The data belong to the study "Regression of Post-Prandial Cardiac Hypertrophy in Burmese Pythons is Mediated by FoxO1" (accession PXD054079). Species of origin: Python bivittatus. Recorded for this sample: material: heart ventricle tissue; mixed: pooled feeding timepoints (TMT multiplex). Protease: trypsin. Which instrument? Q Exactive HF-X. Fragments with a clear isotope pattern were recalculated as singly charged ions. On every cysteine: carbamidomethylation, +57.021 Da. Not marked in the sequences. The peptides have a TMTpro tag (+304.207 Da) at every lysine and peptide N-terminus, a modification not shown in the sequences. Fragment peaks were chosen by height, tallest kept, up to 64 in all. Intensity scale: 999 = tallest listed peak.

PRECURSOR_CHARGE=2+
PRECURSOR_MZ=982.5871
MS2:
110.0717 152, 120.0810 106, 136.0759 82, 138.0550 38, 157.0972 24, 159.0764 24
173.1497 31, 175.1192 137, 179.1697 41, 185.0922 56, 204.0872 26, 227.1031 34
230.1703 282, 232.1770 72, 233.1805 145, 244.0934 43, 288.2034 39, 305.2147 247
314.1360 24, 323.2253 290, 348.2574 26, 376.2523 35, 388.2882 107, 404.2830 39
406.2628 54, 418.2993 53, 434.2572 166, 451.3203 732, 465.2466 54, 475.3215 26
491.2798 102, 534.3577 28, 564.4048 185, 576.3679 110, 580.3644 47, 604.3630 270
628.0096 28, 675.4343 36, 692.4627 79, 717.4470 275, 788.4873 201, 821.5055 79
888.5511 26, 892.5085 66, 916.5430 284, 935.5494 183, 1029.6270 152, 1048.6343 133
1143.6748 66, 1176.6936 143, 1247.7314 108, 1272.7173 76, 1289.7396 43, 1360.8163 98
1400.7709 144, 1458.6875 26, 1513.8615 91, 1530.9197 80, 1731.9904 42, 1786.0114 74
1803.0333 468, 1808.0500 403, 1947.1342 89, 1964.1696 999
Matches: {"EGILAQINEQIK": 0.99}
PTMs: only the fixed ones
Formula: C75[13C]14H152N18[15N]4O26
Theoretical neutral mass: 1963.1599 Da
Precursor mass error: -0.1 ppm
Intensity explained: 61%
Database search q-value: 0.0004
Protein match: LOW QUALITY PROTEIN: synemin (SYNM, A0A9F2R8W2)
Protein positions: 456-467
Taxon: Python bivittatus
Neutral mass: 1963.160 Da
Order not shown by the fragments: none
Annotation: int. NE at 244.0934, whole tag at 305.2147, a1 at 406.2628, b1 at 434.2572, y1 at 451.3203, b2 at 491.2798, y2 at 564.4048, a3 at 576.3679, b3 at 604.3630, y3-NH3 at 675.4343, y3 at 692.4627, b4 at 717.4470, b5 at 788.4873, y4 at 821.5055, a6 at 888.5511, b6 at 916.5430, y5 at 935.5494, b7 at 1029.6270, y6 at 1048.6343, b8 at 1143.6748, y7 at 1176.6936, y8 at 1247.7314, b9 at 1272.7173, y9 at 1360.8163, b10 at 1400.7709, b11 at 1513.8615, y11 at 1530.9197, parent at 1964.1696